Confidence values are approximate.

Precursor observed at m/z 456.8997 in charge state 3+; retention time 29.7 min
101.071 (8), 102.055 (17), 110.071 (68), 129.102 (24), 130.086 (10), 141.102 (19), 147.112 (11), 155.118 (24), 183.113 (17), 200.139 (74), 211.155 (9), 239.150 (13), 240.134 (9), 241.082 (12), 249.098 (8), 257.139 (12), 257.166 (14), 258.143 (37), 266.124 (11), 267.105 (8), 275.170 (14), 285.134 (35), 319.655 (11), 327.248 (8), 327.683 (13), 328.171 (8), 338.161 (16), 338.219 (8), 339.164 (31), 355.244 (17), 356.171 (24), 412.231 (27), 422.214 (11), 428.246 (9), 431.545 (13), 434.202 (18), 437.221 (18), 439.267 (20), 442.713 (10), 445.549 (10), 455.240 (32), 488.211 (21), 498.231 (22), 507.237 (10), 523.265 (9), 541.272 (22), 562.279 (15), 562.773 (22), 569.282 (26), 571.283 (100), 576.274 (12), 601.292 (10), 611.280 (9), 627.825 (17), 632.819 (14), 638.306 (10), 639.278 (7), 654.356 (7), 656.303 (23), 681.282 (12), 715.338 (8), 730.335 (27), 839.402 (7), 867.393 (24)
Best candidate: NISREDLEHQK, firm
Formula: C56H93N19O21; Theoretical neutral mass: 1367.6793 Da; Error: -1.5 ppm; Share of listed intensity explained: 44%; Bond coverage: 7 of 10; Protein: Porin (PBR_0518, D8DYZ0); Protein positions: 237-247; Species: Segatella baroniae; Neutral mass: 1367.677 Da
Explained peaks: Q immonium at 101.07 | E immonium at 102.06 | H immonium at 110.07 | y(1)-H2O at 129.10 | y(1)-NH3 at 130.09 | y(1) at 147.11 | a(2) at 200.14 | y(2)-NH3 at 258.14 | y(2) at 275.17 | y(5)++ at 327.68 | y(3) at 412.23 | int(SRED) at 488.21 | y(4)-H2O at 523.27 | y(4) at 541.27 | y(9)-H2O++ at 562.28 | y(9)-NH3++ at 562.77 | y(9)++ at 571.28 | y(10)++ at 627.83 | y(5) at 654.36 | b(6) at 715.34

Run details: Sample source (organism): Segatella baroniae B14. For digestion, trypsin was used. MS/MS on Q Exactive HF, fragmentation by HCD.